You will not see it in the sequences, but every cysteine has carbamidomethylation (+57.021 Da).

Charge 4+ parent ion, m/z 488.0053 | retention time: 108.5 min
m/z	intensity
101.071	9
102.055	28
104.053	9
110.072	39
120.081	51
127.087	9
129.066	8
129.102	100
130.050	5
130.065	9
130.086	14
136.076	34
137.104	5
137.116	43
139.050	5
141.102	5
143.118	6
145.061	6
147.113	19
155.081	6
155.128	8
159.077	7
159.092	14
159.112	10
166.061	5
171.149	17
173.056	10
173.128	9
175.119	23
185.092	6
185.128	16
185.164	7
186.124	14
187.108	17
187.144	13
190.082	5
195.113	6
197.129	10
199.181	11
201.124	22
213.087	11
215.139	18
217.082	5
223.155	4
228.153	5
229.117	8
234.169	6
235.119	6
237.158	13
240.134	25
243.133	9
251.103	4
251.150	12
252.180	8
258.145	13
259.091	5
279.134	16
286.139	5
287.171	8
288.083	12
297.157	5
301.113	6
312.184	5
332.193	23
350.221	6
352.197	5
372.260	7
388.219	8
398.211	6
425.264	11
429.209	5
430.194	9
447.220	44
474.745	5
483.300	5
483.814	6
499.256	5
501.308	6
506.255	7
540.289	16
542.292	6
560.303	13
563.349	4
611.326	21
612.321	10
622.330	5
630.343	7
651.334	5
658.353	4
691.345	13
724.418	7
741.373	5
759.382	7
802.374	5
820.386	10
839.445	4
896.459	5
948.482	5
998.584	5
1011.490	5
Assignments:
147.113: y1
332.193: y3
447.220: y4
560.303: y5
691.345: y6
820.386: y7
948.482: y8
474.745: y8++
159.077: b2
287.171: b3
388.219: b4
501.308: b5
630.343: b6
759.382: b7
129.102: y1-H2O
130.086: y1-NH3
258.145: y2-NH3
429.209: y4-H2O
430.194: y4-NH3
802.374: y7-H2O
741.373: b7-H2O
286.139: int(LN(+0.98)G)
301.113: int(N(+0.98)GQ)
101.071: imm Q
102.055: imm E
104.053: imm M
Ranked matches: {"TGKTIEELEKEMLN(+0.98)GQK": "almost certain, 98%"}
PTMs: deamidation on N14 | Explained intensity: 33% | Protein match: Glycerol-3-phosphate dehydrogenase 1-like protein (GPD1L, Q8N335) | Protein positions: 282-298 | Taxon: Homo sapiens

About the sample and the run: The sample under study is from Homo sapiens. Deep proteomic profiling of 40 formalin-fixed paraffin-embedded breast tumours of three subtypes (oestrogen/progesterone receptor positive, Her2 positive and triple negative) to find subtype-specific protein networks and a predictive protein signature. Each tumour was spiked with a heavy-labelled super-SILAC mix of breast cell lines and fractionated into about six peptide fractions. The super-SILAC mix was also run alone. Sample conditions: material: breast tumour tissue (FFPE) spiked with super-SILAC mix. Digestion was done with trypsin. Acquired with HCD fragmentation.